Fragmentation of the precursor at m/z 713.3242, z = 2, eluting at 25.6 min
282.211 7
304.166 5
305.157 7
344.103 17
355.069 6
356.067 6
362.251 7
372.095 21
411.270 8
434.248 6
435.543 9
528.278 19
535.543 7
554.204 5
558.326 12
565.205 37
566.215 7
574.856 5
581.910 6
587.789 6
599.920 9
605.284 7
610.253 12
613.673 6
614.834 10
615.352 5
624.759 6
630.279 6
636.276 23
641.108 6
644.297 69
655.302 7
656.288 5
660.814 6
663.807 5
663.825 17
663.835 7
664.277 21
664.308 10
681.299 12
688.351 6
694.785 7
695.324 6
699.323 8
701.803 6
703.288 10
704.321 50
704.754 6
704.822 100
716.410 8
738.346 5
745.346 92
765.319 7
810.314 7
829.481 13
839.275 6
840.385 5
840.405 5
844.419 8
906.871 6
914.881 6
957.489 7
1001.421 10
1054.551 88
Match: QY(+79.97)PLVTPNEER, probability 0.99
Mods: phosphorylation on Y2 | Elemental formula: C59H93N16O23P | Theoretical neutral mass: 1424.6337 Da | Mass error: +0.1 ppm | Backbone bonds with an ion: 5 of 10 | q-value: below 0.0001 | Protein: Coatomer subunit beta' (COPB2, P35606) | Observed mass: 1424.634 Da
Peaks accounted for: 344.10 [a2] | 355.07 [b2-NH3] | 372.10 [b2] | 565.21 [b4-NH3] | 644.30 [y5] | 664.28 [b5-NH3] | 681.30 [b5] | 704.32 [parent-H2O++] | 745.35 [y6] | 765.32 [b6-NH3] | 844.42 [y7] | 957.49 [y8] | 1054.55 [y9]

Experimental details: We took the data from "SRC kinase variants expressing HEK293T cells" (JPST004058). Species sampled: Homo sapiens. Recorded for this sample: strain: HEK293T; material: cell lysate; extract: TiO2 phosphopeptide enrichment. Proteins were proteolysed with trypsin.